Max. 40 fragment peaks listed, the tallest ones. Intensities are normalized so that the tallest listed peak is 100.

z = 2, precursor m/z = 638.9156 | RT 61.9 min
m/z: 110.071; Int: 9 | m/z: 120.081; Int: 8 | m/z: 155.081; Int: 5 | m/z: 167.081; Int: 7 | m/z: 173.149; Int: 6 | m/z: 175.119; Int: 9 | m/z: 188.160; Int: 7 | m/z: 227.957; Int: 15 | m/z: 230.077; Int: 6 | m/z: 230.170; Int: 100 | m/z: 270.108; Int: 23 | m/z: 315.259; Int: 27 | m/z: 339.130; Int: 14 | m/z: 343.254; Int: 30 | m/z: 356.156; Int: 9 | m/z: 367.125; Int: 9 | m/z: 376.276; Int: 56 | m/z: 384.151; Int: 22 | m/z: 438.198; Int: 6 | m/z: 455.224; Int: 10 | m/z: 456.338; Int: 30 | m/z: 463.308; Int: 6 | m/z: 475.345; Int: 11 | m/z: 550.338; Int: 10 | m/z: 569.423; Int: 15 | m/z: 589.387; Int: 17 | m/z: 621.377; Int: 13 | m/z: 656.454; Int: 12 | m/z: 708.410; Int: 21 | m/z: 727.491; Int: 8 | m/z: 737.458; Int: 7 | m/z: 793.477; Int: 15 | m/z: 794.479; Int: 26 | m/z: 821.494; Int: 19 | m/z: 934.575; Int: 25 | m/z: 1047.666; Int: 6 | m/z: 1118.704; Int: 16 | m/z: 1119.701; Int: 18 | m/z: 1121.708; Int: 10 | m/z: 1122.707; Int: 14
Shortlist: {"(tmt)-ILLSASSK(tmt)": "99%"}
Modified residues: a TMT 6/10/11-plex tag on the N-terminus and a TMT 6/10/11-plex tag on K8 | Molecular formula: C52[13C]8H107N11[15N]2O16 | Theoretical neutral mass: 1275.8168 Da | Precursor mass error: -0.1 ppm | Intensity explained: 55% | Bond coverage: 7 of 7 | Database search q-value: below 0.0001 | Observed mass: 1275.817 Da
Annotation:
m/z: 110.071; Int: 9 <?> | m/z: 120.081; Int: 8 <?> | m/z: 155.081; Int: 5 <?> | m/z: 167.081; Int: 7 <?> | m/z: 173.149; Int: 6 <?> | m/z: 175.119; Int: 9 <?> | m/z: 188.160; Int: 7 <?> | m/z: 227.957; Int: 15 <?> | m/z: 230.077; Int: 6 <?> | m/z: 230.170; Int: 100 <whole tag> | m/z: 270.108; Int: 23 <?> | m/z: 315.259; Int: 27 <a1> | m/z: 339.130; Int: 14 <?> | m/z: 343.254; Int: 30 <b1> | m/z: 356.156; Int: 9 <?> | m/z: 367.125; Int: 9 <?> | m/z: 376.276; Int: 56 <y1> | m/z: 384.151; Int: 22 <?> | m/z: 438.198; Int: 6 <?> | m/z: 455.224; Int: 10 <?> | m/z: 456.338; Int: 30 <b2> | m/z: 463.308; Int: 6 <y2> | m/z: 475.345; Int: 11 <?> | m/z: 550.338; Int: 10 <y3> | m/z: 569.423; Int: 15 <b3> | m/z: 589.387; Int: 17 <?> | m/z: 621.377; Int: 13 <y4> | m/z: 656.454; Int: 12 <b4> | m/z: 708.410; Int: 21 <y5> | m/z: 727.491; Int: 8 <b5> | m/z: 737.458; Int: 7 <?> | m/z: 793.477; Int: 15 <?> | m/z: 794.479; Int: 26 <?> | m/z: 821.494; Int: 19 <y6> | m/z: 934.575; Int: 25 <y7> | m/z: 1047.666; Int: 6 <?> | m/z: 1118.704; Int: 16 <?> | m/z: 1119.701; Int: 18 <?> | m/z: 1121.708; Int: 10 <?> | m/z: 1122.707; Int: 14 <?>

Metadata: The sample material stems from Drosophila melanogaster. Conditions of this sample: material: embryos; time: 18-24 h after egg laying; extract: anti-HA immunoprecipitation; mixed conditions: BRWD3-HA IP and Oregon-R control IP, 3 replicates each. The protease here was trypsin. The spectra come from Orbitrap Fusion, and fragmentation was by HCD.